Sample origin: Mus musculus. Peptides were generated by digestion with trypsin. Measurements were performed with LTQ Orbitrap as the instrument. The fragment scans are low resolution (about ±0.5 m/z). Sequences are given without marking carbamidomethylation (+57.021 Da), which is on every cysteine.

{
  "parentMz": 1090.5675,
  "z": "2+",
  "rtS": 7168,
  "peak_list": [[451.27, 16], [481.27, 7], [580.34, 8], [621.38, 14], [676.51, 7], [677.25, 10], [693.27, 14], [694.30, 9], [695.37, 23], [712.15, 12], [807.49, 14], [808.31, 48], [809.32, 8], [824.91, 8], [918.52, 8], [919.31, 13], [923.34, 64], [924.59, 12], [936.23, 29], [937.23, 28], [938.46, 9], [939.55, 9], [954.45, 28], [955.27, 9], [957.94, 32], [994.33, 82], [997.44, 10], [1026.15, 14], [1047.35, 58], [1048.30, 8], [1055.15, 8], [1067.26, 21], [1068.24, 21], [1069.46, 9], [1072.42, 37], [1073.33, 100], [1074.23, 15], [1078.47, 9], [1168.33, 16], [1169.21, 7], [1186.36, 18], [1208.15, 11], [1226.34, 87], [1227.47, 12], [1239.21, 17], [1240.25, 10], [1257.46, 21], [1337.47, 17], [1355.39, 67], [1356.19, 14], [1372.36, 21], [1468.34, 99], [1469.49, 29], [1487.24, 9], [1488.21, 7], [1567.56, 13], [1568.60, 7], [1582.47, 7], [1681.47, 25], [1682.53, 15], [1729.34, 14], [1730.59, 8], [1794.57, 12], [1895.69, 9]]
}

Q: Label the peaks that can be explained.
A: 451.27 [y4+], 580.34 [y5+], 693.27 [y6+], 808.31 [y7+], 923.34 [y8+], 994.33 [y9+], 1226.34 [y11+], 1355.39 [y12+], 1468.34 [y13+], 1567.56 [y14+], 1681.47 [y15+], 1794.57 [y16+], 1895.69 [y17+], 712.15 [b8+], 954.45 [b10+], 1186.36 [b12+], 1257.46 [b13+], 1372.36 [b14+], 1337.47 [y12-H2O+], 481.27 [b6-H2O+], 936.23 [b10-H2O+], 1067.26 [b11-H2O+], 1168.33 [b12-H2O+], 1582.47 [b16-H2O+], 809.32 [y7+ M+1], 955.27 [b10+ M+1], 1169.21 [b12-H2O+ M+1], 1227.47 [y11+ M+1], 1356.19 [y12+ M+1], 1568.60 [y14+ M+1], 1682.53 [y15+ M+1]

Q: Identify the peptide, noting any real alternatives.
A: GAGVTLNVLEMTADDLENALK(+6.02) (prob. 0.99)

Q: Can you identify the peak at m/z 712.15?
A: At m/z 712.15 the ion is b8+, which denotes the first 8 residues (GAGVTLNV), charge 1+.

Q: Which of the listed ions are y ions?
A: y4, y5, y6, y7, y8, y9, y11, y12, y13, y14, y15, y16 and y17.